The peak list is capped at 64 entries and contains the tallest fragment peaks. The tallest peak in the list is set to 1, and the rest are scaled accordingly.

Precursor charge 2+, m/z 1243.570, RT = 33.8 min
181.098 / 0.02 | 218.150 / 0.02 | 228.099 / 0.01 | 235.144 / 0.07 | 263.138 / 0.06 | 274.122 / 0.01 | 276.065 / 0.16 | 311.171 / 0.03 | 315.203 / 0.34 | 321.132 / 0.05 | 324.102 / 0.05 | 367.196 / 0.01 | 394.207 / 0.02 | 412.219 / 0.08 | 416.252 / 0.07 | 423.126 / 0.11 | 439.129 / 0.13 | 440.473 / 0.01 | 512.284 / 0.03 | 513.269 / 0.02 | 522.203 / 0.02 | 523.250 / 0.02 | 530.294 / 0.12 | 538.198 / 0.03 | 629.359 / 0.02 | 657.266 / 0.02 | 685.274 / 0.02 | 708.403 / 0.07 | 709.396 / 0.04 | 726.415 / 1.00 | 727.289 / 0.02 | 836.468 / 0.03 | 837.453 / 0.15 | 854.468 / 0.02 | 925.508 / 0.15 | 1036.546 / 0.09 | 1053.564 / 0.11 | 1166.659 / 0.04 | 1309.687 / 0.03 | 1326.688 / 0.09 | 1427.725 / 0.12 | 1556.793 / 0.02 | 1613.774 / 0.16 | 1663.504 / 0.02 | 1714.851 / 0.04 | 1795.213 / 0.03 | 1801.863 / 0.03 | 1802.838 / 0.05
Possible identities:
- VYC(cam)DFSTGETC(cam)IQAQPVNTPAK: confident, 99%
Formula: C106H164N28O37S2
Backbone bonds with an ion: 18 of 21
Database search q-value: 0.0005
Peak identities: {"726.42": "y7", "315.20": "y3", "1613.77": "y15", "276.07": "int. C(cam)D", "925.51": "y9", "837.45": "y8-NH3", "439.13": "int. YC(cam)D", "530.29": "y5", "1427.73": "y13", "1053.56": "y10", "1326.69": "y12", "1036.55": "y10-NH3", "412.22": "int. PVNT", "708.40": "y7-H2O", "416.25": "y4", "235.14": "a2", "263.14": "b2", "324.10": "int. YC(cam)", "1166.66": "y11", "709.40": "y7-NH3", "1714.85": "y16", "1801.86": "y17", "512.28": "y5-H2O", "538.20": "b4", "311.17": "int. PVN", "836.47": "y8-H2O", "1556.79": "y14", "513.27": "y5-NH3", "854.47": "y8", "218.15": "y2", "685.27": "b5", "629.36": "y6", "274.12": "int. C(cam)I"}

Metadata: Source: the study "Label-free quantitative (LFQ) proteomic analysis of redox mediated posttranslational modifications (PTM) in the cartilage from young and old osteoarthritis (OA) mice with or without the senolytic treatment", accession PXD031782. Species sampled: Mus musculus. The study asks whether intra-articular senolytic treatment (UBX0101, a p53/MDM2 interaction inhibitor) changes oxidative post-translational modifications (advanced glycation and lipoxidation end products) and protein abundance in knee joint cartilage of young and aged mice with surgically induced osteoarthritis. Young (10 week) and aged (19 month) male mice received anterior cruciate ligament transection and then vehicle or UBX0101 injections, and cartilage proteins were analysed by label-free proteomics. Cartilage digested with hyaluronidase and collagenase, sequential 1 M NaCl then guanidine HCl extraction, SDS-PAGE and trypsin digestion; label-free LC-MS/MS on Q Exactive HF with open search for oxidative PTMs. Sample details: strain: C57BL/6; material: knee joint cartilage; health: osteoarthritis (anterior cruciate ligament transection). Proteins were subjected to digestion with trypsin. Which instrument? Q Exactive HF.